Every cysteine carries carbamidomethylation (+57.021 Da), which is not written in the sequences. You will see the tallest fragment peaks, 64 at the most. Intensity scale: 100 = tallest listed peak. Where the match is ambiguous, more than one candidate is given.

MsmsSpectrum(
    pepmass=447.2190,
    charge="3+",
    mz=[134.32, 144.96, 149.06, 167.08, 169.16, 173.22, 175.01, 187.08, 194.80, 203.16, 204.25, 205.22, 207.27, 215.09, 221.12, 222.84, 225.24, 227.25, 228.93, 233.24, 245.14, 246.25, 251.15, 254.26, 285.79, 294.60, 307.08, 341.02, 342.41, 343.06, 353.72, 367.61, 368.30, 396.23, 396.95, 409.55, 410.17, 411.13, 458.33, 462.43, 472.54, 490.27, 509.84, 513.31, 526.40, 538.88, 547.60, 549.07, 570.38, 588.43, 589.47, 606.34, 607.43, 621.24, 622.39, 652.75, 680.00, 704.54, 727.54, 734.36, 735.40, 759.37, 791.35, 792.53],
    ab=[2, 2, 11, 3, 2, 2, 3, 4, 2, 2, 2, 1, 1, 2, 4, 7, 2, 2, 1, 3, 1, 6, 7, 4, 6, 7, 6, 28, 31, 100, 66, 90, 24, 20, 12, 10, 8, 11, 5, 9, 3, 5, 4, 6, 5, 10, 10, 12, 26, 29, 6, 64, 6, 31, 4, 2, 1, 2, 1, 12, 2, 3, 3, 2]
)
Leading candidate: RPGM[Oxidation]YIGSTDAR 0.98
Mods: oxidation on M4
Monoisotopic mass: 1338.6350 Da
Matched intensity: 39%
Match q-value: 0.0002
Protein match: DNA topoisomerase 4 subunit B (parE, Q59192)
Protein's organism: Bacillus subtilis
Observed mass: 1338.635 Da
Residues whose order the peaks leave open: R1-P2, G3-M4
Interpreted peaks: 175.01 y1; 246.25 y2; 254.26 b2; 367.61 b6++; 396.23 b7++; 458.33 b4; 462.43 y4; 490.27 b9++; 538.88 b10-H2O++; 547.60 b10++; 549.07 y5; 606.34 y6; 607.43 y6 isotope; 621.24 b5; 622.39 b5 isotope; 734.36 b6; 735.40 b6 isotope; 791.35 b7; 792.53 b7 isotope

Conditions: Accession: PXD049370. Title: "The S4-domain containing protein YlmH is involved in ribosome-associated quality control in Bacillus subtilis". Sample species: Bacillus subtilis subsp. subtilis str. 168. Conditions of this sample: strain: 168; material: cells; medium: LB; extract: anti-FLAG affinity pull-down, in-gel tryptic digest. Protease: trypsin. What were the spectra measured on? Q Exactive Plus. Fragments were measured at unit resolution, so match them within 0.5 m/z.